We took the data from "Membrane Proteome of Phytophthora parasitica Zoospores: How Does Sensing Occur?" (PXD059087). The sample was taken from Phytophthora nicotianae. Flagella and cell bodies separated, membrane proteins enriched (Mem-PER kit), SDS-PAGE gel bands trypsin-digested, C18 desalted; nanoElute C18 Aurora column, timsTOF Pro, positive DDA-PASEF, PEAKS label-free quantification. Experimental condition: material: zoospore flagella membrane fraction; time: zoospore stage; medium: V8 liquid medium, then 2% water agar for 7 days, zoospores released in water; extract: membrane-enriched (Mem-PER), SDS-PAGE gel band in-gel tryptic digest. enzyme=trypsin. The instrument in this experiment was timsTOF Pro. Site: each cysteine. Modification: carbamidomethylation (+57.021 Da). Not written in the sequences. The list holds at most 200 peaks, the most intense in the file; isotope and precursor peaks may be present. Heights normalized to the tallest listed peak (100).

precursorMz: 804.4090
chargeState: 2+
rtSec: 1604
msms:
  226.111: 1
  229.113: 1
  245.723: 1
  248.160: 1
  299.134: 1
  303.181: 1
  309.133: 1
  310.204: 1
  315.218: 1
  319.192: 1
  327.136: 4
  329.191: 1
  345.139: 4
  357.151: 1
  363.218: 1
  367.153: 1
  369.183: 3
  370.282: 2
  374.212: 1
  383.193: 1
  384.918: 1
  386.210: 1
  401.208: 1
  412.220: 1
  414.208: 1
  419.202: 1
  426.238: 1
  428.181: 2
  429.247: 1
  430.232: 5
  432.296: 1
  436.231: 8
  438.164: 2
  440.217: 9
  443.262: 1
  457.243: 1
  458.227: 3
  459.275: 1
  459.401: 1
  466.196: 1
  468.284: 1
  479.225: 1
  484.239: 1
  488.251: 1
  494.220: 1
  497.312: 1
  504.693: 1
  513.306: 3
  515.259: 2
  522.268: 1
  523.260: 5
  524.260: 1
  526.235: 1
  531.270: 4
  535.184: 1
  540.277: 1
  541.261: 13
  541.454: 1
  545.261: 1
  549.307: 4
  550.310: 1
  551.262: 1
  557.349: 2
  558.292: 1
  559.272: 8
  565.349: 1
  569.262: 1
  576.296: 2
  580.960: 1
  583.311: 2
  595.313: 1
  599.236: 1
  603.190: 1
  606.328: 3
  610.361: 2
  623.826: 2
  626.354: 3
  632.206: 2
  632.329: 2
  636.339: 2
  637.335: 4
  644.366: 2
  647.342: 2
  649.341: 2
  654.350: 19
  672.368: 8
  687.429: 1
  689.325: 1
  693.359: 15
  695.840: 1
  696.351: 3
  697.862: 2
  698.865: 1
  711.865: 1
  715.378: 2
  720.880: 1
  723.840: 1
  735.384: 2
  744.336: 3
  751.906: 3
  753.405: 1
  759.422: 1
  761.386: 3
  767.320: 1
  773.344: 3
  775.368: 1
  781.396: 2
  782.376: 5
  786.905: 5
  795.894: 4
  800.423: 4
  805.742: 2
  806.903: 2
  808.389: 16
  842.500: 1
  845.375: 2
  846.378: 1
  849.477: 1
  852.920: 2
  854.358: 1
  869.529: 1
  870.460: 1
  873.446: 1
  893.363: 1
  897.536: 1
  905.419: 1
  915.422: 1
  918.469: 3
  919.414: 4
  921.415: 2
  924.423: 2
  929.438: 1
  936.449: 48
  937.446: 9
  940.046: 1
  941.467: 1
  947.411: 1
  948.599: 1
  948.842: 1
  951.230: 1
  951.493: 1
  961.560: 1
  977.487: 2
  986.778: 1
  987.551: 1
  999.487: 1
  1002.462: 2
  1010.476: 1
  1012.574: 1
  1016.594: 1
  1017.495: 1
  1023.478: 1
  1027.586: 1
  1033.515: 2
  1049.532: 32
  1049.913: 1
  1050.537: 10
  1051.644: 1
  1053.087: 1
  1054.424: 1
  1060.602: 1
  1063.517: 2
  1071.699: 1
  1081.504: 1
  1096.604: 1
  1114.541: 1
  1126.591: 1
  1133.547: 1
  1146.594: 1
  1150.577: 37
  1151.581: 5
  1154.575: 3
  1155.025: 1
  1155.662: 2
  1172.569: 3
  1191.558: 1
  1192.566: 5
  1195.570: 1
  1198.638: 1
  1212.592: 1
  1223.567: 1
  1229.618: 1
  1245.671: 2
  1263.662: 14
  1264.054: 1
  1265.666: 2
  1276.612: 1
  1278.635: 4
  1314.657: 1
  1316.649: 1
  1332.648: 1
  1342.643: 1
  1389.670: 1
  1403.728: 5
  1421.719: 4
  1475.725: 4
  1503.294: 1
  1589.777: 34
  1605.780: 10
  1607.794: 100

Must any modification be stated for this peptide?
Yes, it has deamidation on N2.

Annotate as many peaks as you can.
248.160,y2
327.136,b4-H2O
345.139,b4
419.202,y4-NH3
430.232,a5
436.231,y4
440.217,b5-H2O
458.227,b5
541.261,b6-H2O
549.307,y5
550.310,y5 isotope
559.272,b6
606.328,y6
623.826,y12-NH3 2+
632.329,y12 2+
644.366,a7
654.350,b7-H2O
672.368,b7
693.359,y7
795.894,parent-NH3 2+
800.423,b8
808.389,y8
919.414,y9-NH3
936.449,y9
937.446,y9 isotope
1002.462,b10
1049.532,y10
1050.537,y10 isotope
1133.547,y11-NH3
1150.577,y11
1151.581,y11 isotope
1154.575,b12-H2O
1172.569,b12
1212.592,b13-NH3
1229.618,b13
1245.671,y12-H2O
1263.662,y12
1342.643,b14-H2O
1403.728,y14-H2O
1421.719,y14
1607.794,parent

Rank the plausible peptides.
AN[Deamidated]GTLTIQDSGIGMTK
Posterior probability: 0.95

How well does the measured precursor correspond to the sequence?
We calculate m/z 804.4009, so the error is +10.1 ppm.

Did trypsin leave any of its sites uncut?
Missed sites: 0.

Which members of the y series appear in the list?
y2, y4, y5, y6, y7, y8, y9, y10, y11, y12 and y14.